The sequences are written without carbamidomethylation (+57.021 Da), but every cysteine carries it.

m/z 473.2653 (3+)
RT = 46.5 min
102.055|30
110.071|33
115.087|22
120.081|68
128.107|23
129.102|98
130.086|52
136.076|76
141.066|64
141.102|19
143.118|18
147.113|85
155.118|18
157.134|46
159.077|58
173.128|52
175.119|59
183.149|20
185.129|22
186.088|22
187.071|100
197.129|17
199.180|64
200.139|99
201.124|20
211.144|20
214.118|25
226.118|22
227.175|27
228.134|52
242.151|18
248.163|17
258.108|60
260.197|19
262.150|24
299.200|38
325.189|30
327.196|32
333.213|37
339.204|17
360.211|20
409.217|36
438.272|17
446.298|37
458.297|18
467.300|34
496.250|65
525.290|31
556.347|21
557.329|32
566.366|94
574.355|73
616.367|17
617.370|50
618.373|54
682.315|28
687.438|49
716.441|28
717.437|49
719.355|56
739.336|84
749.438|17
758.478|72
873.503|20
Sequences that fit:
- KPQLVIGGESFSR (0.99)
Modified residues: none | Share of listed intensity explained: 20% | From protein: Phospholipase ABHD3 (Abhd3, Q91ZH7) | Organism: Mus musculus | Measured neutral mass: 1416.774 Da | Order not fixed by the main ion series: K1-L4, G8-E9
Ion assignments: 102.055 -> E immonium, 120.081 -> F immonium, 175.119 -> y1, 262.150 -> y2, 409.217 -> y3, 467.300 -> b4, 496.250 -> y4, 566.366 -> b5, 682.315 -> y6, 739.336 -> y7

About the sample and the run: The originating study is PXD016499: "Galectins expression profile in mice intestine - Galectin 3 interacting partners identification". The sample originates from Mus musculus. Sample details: strain: C57BL/6; material: jejunum enterocytes. Cleaved with trypsin. Fragmentation was carried out by HCD.